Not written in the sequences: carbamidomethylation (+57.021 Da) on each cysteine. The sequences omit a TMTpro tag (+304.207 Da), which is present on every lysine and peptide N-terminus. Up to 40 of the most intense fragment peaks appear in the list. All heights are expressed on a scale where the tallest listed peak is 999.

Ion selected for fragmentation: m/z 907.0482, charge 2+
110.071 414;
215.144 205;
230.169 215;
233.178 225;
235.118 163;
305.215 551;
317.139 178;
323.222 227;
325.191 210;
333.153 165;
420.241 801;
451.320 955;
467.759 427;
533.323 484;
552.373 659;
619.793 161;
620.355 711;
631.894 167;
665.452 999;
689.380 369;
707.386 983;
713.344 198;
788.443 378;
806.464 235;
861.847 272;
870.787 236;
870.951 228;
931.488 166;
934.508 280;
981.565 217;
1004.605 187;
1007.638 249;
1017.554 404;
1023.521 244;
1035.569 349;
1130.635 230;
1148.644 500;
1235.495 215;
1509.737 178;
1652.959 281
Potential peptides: {"DLSSVQTLLTK": 0.99}
Modifications: only the fixed ones
Formula: C68[13C]14H143N15[15N]4O25
Calculated monoisotopic mass: 1812.0854 Da
Error: -1.9 ppm
Protein: Spectrin alpha chain, non-erythrocytic 1 (SPTAN1, Q13813)
Protein's organism: Homo sapiens
Residues whose order the peaks leave open: none
Peak annotations: 451.320 (y1), 552.373 (y2), 665.452 (y3), 1007.638 (y6), 420.241 (b1), 533.323 (b2), 620.355 (b3), 707.386 (b4), 806.464 (b5), 934.508 (b6), 1035.569 (b7), 1148.644 (b8), 631.894 (y9-18(2+)), 689.380 (b4-18), 788.443 (b5-18), 1017.554 (b7-18), 1130.635 (b8-18), 305.215 (whole tag)

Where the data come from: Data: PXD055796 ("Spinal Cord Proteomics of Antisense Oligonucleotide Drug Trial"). In terms of species, the sample is from Homo sapiens. Sample conditions: run type: fraction series; material: spinal cord tissue; extract: high-pH reversed-phase peptide fraction; fraction: 25. Protein cleavage by trypsin. Fragmentation was carried out by HCD, with Orbitrap Astral as the instrument.